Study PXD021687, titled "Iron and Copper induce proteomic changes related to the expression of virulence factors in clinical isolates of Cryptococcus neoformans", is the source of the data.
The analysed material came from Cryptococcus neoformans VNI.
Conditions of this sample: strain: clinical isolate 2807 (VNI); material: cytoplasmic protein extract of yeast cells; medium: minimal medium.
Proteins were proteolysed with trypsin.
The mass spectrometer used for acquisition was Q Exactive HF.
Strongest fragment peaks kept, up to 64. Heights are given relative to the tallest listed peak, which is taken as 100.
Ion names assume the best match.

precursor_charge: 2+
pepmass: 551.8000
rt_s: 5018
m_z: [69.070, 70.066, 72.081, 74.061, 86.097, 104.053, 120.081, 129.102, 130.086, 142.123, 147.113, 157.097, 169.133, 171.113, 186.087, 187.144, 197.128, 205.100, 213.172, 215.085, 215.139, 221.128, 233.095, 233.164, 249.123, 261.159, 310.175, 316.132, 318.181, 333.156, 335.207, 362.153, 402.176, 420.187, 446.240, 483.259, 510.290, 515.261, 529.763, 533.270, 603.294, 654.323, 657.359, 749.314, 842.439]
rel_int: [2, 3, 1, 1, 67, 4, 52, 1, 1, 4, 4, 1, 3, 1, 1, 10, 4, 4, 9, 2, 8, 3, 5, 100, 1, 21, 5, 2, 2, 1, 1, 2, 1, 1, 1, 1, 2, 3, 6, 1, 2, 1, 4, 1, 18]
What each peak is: 147.113 is y(1) +K, 310.175 is y(2) +Y, 510.290 is y(4) +SI, 657.359 is y(5) +F, 842.439 is y(7) +GQ, 261.159 is b(2) +FI, 318.181 is b(3) +G, 446.240 is b(4) +Q, 129.102 is y(1)-H2O, 130.086 is y(1)-NH3, 233.164 is a(2), 171.113 is int(IG), 186.087 is int(GQ), 333.156 is int(GQF), 420.187 is int(GQFS), 86.097 is L/I immonium, 120.081 is F immonium
Possible identities: {"FIGQFSIYK": "99%"}
Calculated monoisotopic mass: 1101.5859 Da
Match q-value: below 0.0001
Source protein: Ribosome maturation protein SDO1/SBDS N-terminal domain-containing protein (CNAG_06075, J9W025)
Position in protein: 44-52
Taxon: Cryptococcus neoformans
Precursor neutral mass: 1101.585 Da
Order not fixed by the main ion series: F1-I2, S6-I7